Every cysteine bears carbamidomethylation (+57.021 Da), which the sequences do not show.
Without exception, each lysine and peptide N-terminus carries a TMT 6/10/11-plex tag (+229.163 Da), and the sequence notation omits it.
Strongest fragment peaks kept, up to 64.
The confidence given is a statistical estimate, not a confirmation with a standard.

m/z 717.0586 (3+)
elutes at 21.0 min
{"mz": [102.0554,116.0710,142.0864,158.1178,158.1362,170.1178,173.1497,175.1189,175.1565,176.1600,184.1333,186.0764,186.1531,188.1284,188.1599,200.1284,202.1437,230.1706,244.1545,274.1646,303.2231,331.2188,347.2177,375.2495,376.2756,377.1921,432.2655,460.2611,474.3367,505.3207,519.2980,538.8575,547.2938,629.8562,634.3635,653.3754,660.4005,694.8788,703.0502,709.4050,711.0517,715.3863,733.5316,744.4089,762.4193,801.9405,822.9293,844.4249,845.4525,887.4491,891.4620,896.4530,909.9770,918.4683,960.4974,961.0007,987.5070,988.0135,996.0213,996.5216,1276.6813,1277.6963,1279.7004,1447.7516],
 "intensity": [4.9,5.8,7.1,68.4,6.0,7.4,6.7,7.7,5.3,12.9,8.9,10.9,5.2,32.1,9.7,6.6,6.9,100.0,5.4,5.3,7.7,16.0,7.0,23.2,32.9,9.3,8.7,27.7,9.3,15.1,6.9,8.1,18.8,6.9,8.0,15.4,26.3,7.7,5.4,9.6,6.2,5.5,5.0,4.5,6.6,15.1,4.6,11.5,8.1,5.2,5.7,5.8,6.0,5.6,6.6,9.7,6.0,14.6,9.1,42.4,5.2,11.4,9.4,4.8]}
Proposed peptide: TESPAEGKEQEEK (prob. 0.99)
Explained intensity: 44%
Bonds covered: 10 of 12
Precursor neutral mass: 2148.154 Da
Assignments:
ion	m/z
y1	376.2756
y2	505.3207
y3	634.3635
y4	762.4193
y5	891.4620
y7++	653.3754
y10++	801.9405
y11++	845.4525
y12++	909.9770
b1	331.2188
b2	460.2611
b3	547.2938
b5	715.3863
b6	844.4249
b8++	629.8562
b11++	822.9293
b12++	887.4491
y2-H2O++	244.1545
y4-H2O	744.4089
a1	303.2231
a2	432.2655
a3	519.2980
precursor-H2O+++	711.0517
immonium E	102.0554
intact tag	230.1706

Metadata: Sample from Mus musculus. Conditions of this sample: strain: C57BL/6 background; material: tibialis anterior muscle; health: mixed: healthy and Duchenne muscular dystrophy models; multiplexed genotypes: wild type, mdx, mdx52 (3 mice each); fraction: IEF fraction 41. Digest: trypsin. How were the spectra acquired? On Q Exactive, using HCD.